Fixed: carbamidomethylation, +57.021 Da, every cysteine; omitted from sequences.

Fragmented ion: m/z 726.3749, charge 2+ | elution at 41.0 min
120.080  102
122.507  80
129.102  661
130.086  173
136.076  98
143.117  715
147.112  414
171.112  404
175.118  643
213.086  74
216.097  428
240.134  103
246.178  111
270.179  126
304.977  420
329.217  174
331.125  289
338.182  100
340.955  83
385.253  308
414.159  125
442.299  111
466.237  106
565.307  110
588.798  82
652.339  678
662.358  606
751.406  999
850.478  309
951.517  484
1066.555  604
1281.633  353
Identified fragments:
136.076: imm Y
143.117: a(2)
171.112: b(2)
175.118: y(1)
216.097: SQ internal
240.134: b(3)-H2O
331.125: SQD internal
338.182: y(2)
466.237: y(3)
565.307: y(4)
588.798: y(10)-H2O^2
652.339: y(5)
751.406: y(6)
850.478: y(7)
951.517: y(8)
1066.555: y(9)
1281.633: y(11)
Possible identities:
- AVSQDTVVSVQYR, very strong
Elemental formula: C62H102N18O22
Bonds covered: 10 of 12
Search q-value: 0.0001
Source protein: Ferredoxin-fold anticodon-binding domain-containing protein 1 homolog (Fdxacb1, Q3UY23)
Observed mass: 1450.735 Da
Residues the ladder does not order: A1-V2, S3-Q4

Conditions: Derived from Mus musculus. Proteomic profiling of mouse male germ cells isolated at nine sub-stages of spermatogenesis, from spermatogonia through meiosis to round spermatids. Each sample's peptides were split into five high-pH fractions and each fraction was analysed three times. Sample conditions: material: male germ cells; fraction: fraction 2. Peptides were produced with trypsin as the protease. Mass spectrometer Q Exactive HF, fragmentation HCD.